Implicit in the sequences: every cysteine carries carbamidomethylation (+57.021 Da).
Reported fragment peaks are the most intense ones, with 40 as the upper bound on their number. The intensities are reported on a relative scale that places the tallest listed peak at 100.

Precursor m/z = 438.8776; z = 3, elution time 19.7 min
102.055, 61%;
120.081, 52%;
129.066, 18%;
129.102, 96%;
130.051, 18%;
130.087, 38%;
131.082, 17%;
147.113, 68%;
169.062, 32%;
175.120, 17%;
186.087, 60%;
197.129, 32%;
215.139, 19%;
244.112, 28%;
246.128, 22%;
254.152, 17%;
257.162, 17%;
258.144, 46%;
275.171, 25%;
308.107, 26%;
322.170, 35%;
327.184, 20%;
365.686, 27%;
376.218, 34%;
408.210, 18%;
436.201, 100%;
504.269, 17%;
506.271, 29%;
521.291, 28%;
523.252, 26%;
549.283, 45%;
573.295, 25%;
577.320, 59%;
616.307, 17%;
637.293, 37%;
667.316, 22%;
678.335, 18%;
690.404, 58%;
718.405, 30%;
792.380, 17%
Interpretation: KFCLENM[Oxidation]TQK
Reliability: confident, 99%
Modified residues: oxidation on M7
Theoretical neutral mass: 1313.6108 Da
Precursor mass error: +0.1 ppm
Bonds covered: 7 of 9
Protein match: Dystonin (DST, Q03001)
Precursor neutral mass: 1313.611 Da
Order not shown by the fragments: K1-C3
Peak identities: 147.113 y1, 275.171 y2, 376.218 y3, 523.252 y4, 637.293 y5, 436.201 b3, 549.283 b4, 678.335 b5, 792.380 b6, 129.102 y1-H2O, 130.087 y1-NH3, 257.162 y2-H2O, 258.144 y2-NH3, 573.295 y5-CH4SO, 408.210 a3, 521.291 a4, 102.055 E immonium, 120.081 F immonium

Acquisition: Species: Homo sapiens. Peptides were generated by digestion with trypsin. Fragmentation: HCD.